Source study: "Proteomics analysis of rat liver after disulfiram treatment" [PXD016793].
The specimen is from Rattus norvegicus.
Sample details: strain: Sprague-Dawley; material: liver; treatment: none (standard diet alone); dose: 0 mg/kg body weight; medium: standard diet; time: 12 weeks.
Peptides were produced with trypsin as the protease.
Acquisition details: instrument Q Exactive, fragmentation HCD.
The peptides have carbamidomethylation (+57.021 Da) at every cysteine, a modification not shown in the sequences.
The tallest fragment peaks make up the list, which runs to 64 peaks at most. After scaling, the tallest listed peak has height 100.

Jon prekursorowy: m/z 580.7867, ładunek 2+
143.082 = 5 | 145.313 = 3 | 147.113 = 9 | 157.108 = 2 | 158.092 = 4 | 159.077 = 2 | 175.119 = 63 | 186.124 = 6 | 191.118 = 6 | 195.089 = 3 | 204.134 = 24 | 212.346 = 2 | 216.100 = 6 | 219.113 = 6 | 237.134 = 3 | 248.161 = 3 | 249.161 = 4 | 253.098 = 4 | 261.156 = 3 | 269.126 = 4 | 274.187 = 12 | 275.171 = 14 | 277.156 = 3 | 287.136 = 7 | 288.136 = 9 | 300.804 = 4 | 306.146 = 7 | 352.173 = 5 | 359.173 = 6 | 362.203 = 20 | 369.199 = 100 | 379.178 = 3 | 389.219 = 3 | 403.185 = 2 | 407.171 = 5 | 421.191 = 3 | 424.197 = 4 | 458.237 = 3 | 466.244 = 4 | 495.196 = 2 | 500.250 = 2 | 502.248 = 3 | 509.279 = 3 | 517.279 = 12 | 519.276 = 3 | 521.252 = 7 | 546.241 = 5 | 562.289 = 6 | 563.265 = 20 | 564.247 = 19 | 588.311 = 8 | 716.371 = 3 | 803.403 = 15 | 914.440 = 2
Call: AASQSQAQDVR 99%
Calculated mass: 1159.5582 Da
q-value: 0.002
Peptide ends: one end was not made by the enzyme
Stretches of unproven order: S3-Q4
Assignments: b2 at 143.082 | y1-H2O at 157.108 | y1-NH3 at 158.092 | y1 at 175.119 | int(ASQ-H2O) at 269.126 | y2 at 274.187 | int(ASQ) at 287.136 | y3 at 389.219 | y4-NH3 at 500.250 | y4 at 517.279 | y5 at 588.311 | y6 at 716.371 | y7 at 803.403 | y8-NH3 at 914.440